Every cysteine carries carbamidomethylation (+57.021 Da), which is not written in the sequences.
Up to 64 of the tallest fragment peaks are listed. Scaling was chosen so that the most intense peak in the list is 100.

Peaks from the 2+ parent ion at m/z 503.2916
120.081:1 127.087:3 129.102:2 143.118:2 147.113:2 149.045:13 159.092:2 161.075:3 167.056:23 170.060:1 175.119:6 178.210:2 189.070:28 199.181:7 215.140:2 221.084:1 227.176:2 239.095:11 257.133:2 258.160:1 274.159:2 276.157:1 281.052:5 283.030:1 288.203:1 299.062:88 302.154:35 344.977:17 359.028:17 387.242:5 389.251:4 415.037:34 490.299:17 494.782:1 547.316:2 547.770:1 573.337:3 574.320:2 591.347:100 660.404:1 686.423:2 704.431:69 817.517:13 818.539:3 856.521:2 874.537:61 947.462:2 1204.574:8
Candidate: MGLITTTIR
P(correct): 0.99
Modifications: none
Calculated mass: 1004.5689 Da
Intensity explained: 59%
Protein match: peptidyl-tRNA hydrolase (LOC113502996, A0A7E5WIN9)
Residues: 118-126
Fragment matches:
120.081 1 ?
127.087 3 ?
129.102 2 ?
143.118 2 ?
147.113 2 ?
149.045 13 ?
159.092 2 ?
161.075 3 a2
167.056 23 ?
170.060 1 ?
175.119 6 y1
178.210 2 ?
189.070 28 b2
199.181 7 int LI-CO
215.140 2 int IT
221.084 1 ?
227.176 2 int LI
239.095 11 ?
257.133 2 ?
258.160 1 ?
274.159 2 a3
276.157 1 ?
281.052 5 ?
283.030 1 ?
288.203 1 y2
299.062 88 ?
302.154 35 b3
344.977 17 ?
359.028 17 ?
387.242 5 ?
389.251 4 y3
415.037 34 ?
490.299 17 y4
494.782 1 p-NH3²⁺
547.316 2 ?
547.770 1 ?
573.337 3 y5-H2O
574.320 2 y5-NH3
591.347 100 y5
660.404 1 ?
686.423 2 y6-H2O
704.431 69 y6
817.517 13 y7
818.539 3 ?
856.521 2 y8-H2O
874.537 61 y8
947.462 2 ?
1204.574 8 ?

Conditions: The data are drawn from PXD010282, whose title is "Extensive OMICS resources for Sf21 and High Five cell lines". Organisms in this study: Spodoptera frugiperda and Trichoplusia ni. Sample details: strain: High Five; material: cells; extract: tryptic peptides, high pH reversed-phase prefractionated; method: MaxQuant Andromeda peak list, HCD FTMS. Digestion: trypsin. Fragments with a clear isotope pattern were recalculated as singly charged ions.